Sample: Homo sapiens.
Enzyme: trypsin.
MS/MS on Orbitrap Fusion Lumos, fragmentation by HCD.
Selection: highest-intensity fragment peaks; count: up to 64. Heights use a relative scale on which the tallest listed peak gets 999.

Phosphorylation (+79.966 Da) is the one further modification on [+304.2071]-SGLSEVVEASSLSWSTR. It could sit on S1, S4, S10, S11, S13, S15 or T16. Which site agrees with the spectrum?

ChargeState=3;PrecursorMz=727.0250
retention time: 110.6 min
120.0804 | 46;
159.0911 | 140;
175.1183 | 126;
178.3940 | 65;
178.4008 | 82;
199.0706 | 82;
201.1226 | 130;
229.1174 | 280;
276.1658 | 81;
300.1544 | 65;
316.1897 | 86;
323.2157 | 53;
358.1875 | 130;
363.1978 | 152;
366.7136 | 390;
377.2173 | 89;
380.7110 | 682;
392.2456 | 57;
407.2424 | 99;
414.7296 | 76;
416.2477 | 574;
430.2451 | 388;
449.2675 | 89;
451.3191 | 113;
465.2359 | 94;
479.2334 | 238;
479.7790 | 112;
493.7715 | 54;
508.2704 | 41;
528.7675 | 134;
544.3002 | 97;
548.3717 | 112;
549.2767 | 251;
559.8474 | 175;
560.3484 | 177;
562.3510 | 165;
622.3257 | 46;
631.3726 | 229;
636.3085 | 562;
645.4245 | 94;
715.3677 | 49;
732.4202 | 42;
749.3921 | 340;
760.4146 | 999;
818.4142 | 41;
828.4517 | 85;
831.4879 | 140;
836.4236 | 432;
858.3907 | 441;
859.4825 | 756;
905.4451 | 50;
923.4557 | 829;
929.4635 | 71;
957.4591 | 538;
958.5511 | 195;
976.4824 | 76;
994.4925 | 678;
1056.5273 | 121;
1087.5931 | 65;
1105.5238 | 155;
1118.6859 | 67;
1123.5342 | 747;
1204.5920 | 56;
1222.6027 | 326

It is on S4, making the peptide [+304.2071]-SGLS[+79.9663]EVVEASSLSWSTR. Take b1 at 392.2456, b2 at 449.2675 and b3 at 562.3510: this evidence fits S4 and not S1. The observation of y8 at 923.4557, y9 at 994.4925 and y10 at 1123.5342 is consistent with S4 and inconsistent with S10. The assignment to S4 agrees with y8 at 923.4557, y9 at 994.4925 and y10 at 1123.5342, while the assignment to S11 does not.

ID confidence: very strong
Assignments: 159.0911 immonium W, 175.1183 y1, 201.1226 int. SL, 229.1174 int. EV, 276.1658 y2, 300.1544 int. VEA, 363.1978 y3, 392.2456 b1, 449.2675 b2, 549.2767 y4, 562.3510 b3, 631.3726 b4-H3PO4, 636.3085 y5, 749.3921 y6, 760.4146 b5-H3PO4, 818.4142 y7-H2O, 836.4236 y7, 858.3907 b5, 859.4825 b6-H3PO4, 905.4451 y8-H2O, 923.4557 y8, 929.4635 a6, 957.4591 b6, 958.5511 b7-H3PO4, 976.4824 y9-H2O, 994.4925 y9, 1056.5273 b7, 1087.5931 b8-H3PO4, 1105.5238 y10-H2O, 1123.5342 y10, 1204.5920 y11-H2O, 1222.6027 y11